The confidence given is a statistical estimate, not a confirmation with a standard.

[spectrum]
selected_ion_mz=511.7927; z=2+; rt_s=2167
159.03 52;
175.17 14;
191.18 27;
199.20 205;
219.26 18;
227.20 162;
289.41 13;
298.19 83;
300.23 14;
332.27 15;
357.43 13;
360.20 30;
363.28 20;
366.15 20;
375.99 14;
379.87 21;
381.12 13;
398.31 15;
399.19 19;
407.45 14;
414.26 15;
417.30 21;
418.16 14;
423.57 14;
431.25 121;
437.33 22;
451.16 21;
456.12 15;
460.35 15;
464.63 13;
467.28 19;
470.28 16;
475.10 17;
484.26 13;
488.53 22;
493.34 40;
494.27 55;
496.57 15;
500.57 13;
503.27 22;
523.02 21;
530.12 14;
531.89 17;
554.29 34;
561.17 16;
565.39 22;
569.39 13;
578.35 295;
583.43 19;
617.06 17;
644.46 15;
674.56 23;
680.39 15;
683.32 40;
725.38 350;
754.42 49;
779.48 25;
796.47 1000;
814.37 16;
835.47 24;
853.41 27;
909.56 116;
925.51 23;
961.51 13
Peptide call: LLAFFAANR
Certainty: 99%
Mods: none; Chemical formula: C49H75N13O11; Intensity explained: 70%; Precursor neutral mass: 1021.571 Da
Peak identities: 360.20 y(3) | 431.25 y(4) | 578.35 y(5) | 725.38 y(6) | 363.28 y(6)²⁺ | 796.47 y(7) | 909.56 y(8) | 227.20 b(2) | 298.19 b(3) | 779.48 y(7)-NH3 | 199.20 a(2) | 417.30 a(4)

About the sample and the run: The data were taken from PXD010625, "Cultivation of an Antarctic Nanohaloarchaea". Experimental condition: run type: fraction series; organism: Candidatus Nanohaloarchaeum antarcticus with Halorubrum lacusprofundi (enrichment co-culture); material: cells (whole cell protein extract); extract: SDS-PAGE gel slice, in-gel trypsin digest; fraction: gel slice 95-175 kDa. Digestion protease: trypsin. The mass spectrometer was Orbitrap Fusion Lumos. MS2 resolution: low (0.5 m/z tolerance).